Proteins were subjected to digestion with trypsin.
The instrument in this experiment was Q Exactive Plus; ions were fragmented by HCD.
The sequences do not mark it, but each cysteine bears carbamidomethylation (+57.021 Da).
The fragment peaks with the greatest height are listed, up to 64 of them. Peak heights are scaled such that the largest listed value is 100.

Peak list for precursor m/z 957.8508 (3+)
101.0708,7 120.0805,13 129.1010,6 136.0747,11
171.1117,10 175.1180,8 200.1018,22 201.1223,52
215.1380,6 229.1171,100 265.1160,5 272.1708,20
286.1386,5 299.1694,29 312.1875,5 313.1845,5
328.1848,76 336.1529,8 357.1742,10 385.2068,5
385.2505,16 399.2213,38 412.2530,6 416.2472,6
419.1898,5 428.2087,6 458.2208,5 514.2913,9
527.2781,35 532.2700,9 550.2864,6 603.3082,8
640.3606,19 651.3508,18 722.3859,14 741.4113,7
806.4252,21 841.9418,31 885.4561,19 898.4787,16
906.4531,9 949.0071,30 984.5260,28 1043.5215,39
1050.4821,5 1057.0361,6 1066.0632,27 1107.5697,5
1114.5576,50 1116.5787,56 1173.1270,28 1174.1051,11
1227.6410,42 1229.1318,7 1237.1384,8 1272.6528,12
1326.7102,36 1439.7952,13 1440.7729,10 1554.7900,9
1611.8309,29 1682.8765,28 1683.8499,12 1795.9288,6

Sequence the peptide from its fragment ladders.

With a charge of 3+, the precursor at m/z 957.8508 amounts to 2870.531 Da as a neutral molecule.

y series | from C-terminus | start H2O + H+ (19.018):
y1 175.1180: +156.1002 = R
y2 272.1708: +97.0528 = P
y3 385.2505: +113.0797 = L/I
y4 514.2913: +129.0408 = E
y5 651.3508: +137.0595 = H
y6 722.3859: +71.0351 = A
y7 885.4561: +163.0702 = Y
y9 1043.5215: +158.0654 = tentatively A + S, or G + T, order unknown
y10 1114.5576: +71.0361 = A
y11 1227.6410: +113.0834 = L/I
y12 1326.7102: +99.0692 = V
y13 1439.7952: +113.0850 = L/I
y15 1611.8309: +172.0357 = tentatively D + G, order unknown
y16 1682.8765: +71.0456 = A
Spacing between the final y ion and MH+: 1188.66 = an unassigned stretch

b ions: N-terminus first, starting mass one proton (1.007):
b2 229.1171: +228.1098 = tentatively D + L/I, or E + V, or M + P, order unknown
b3 328.1848: +99.0677 = V
b4 399.2213: +71.0365 = A
b5 527.2781: +128.0568 = Q
b6 640.3606: +113.0825 = L/I
b7 741.4113: +101.0507 = T

Across the two ladders, b 741.4113 to the complement of y 1682.8765: 448.26 = an unassigned stretch

The steps fix <228.1098>VAQLT<448.26>A<172.0357>LVLA<158.0654>YAHELPR, where a mass stands for residues that they leave open. L is written for L/I.

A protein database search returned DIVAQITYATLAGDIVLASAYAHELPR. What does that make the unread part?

The gap of 228.1098 is DI, calculated 228.111.
The gap of 448.26 is YATL, calculated 448.232.
The gap of 172.0357 is GD, calculated 172.048.
The gap of 158.0654 is SA, calculated 158.069.
The whole peptide comes to 2870.518 Da, against 2870.531 measured.

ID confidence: 99%
Ions assigned: 175.1180 = y1 | 272.1708 = y2 | 385.2505 = y3 | 514.2913 = y4 | 651.3508 = y5 | 722.3859 = y6 | 885.4561 = y7 | 1043.5215 = y9 | 1114.5576 = y10 | 1227.6410 = y11 | 1326.7102 = y12 | 1439.7952 = y13 | 1611.8309 = y15 | 806.4252 = y15++ | 1682.8765 = y16 | 841.9418 = y16++ | 898.4787 = y17++ | 949.0071 = y18++ | 984.5260 = y19++ | 1066.0632 = y20++ | 1116.5787 = y21++ | 1173.1270 = y22++ | 1237.1384 = y23++ | 1272.6528 = y24++ | 229.1171 = b2 | 328.1848 = b3 | 399.2213 = b4 | 527.2781 = b5 | 640.3606 = b6 | 741.4113 = b7 | 1107.5697 = y21-H2O++ | 201.1223 = a2 | 171.1117 = int(VA) | 200.1018 = int(AQ) | 215.1380 = int(IT) | 265.1160 = int(TY) | 286.1386 = int(GDI) | 299.1694 = int(VAQ) | 313.1845 = int(AQI) | 336.1529 = int(TYA) | 357.1742 = int(LAGD) | 385.2068 = int(GDIV) | 412.2530 = int(IVAQ) | 101.0708 = imm(Q) | 136.0747 = imm(Y)